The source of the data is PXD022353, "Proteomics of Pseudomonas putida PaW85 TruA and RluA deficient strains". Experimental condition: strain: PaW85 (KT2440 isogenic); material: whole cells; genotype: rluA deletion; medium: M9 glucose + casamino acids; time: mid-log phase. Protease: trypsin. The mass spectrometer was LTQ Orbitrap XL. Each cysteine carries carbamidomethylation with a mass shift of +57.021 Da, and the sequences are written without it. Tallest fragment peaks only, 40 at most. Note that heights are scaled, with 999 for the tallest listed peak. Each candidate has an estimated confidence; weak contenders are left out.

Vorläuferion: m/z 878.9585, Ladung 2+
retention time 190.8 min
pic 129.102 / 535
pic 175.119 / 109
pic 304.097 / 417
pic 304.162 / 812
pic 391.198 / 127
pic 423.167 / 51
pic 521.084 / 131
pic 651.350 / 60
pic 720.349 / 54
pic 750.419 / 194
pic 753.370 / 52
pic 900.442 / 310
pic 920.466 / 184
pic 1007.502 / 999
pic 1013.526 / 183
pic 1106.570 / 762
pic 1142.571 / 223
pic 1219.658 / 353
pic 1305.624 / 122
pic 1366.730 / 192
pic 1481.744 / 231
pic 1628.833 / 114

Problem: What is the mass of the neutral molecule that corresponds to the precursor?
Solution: Take the m/z, subtract 1.00728, multiply what remains by 2, and you get 1755.902 Da.

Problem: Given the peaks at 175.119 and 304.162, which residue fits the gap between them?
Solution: Difference 129.043, in line with glutamate (E) (residue mass 129.043).

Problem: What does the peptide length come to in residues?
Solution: 15 residues in total.

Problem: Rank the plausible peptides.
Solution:
  KFDFLVSSLSITDER - strong, 85%
  KFDFIVSSLSITDER - very weak, 10%

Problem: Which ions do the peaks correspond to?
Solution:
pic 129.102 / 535 ?
pic 175.119 / 109 y1
pic 304.097 / 417 ?
pic 304.162 / 812 y2
pic 391.198 / 127 b3
pic 423.167 / 51 ?
pic 521.084 / 131 ?
pic 651.350 / 60 b5
pic 720.349 / 54 y6
pic 750.419 / 194 b6
pic 753.370 / 52 ?
pic 900.442 / 310 ?
pic 920.466 / 184 y8
pic 1007.502 / 999 y9
pic 1013.526 / 183 ?
pic 1106.570 / 762 y10
pic 1142.571 / 223 ?
pic 1219.658 / 353 y11
pic 1305.624 / 122 ?
pic 1366.730 / 192 y12
pic 1481.744 / 231 y13
pic 1628.833 / 114 ?

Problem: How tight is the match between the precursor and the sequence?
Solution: Computed m/z 878.9594, giving -1.1 ppm error.

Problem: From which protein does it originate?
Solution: L-arginine ABC transporter-periplasmic binding subunit (artJ, Q88R52), residues 84 to 98.

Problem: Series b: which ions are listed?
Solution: b3, b5 and b6.